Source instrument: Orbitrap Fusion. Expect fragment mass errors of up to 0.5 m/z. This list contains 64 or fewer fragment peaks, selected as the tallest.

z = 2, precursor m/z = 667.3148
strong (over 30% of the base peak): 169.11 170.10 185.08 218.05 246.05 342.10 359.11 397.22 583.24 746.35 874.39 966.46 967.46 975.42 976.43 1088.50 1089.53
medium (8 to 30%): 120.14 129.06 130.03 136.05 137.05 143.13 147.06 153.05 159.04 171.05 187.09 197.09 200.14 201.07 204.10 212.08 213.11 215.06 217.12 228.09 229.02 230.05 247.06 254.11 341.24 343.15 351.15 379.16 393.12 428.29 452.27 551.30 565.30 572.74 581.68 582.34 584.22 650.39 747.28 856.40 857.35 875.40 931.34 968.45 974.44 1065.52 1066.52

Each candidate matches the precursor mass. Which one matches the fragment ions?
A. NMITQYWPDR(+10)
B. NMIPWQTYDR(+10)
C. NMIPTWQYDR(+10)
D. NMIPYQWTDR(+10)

A fits best. b and y ions matched: 9 for A, 5 for B, 5 for C and 6 for D.

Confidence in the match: 99%
Interpreted peaks: 136.05 (Y immonium), 159.04 (W immonium), 185.08 (y1+), 218.05 (a2+), 228.09 (b2-H2O+), 229.02 (b2-NH3+), 246.05 (b2+), 342.10 (b3-NH3+), 359.11 (b3+), 379.16 (y3-H2O+), 397.22 (y3+), 583.24 (y4+), 584.22 (y4+ isotope), 746.35 (y5+), 747.28 (y5+ isotope), 856.40 (y6-H2O+), 857.35 (y6-NH3+), 874.39 (y6+), 875.40 (y6+ isotope), 975.42 (y7+), 976.43 (y7+ isotope), 1088.50 (y8+), 1089.53 (y8+ isotope)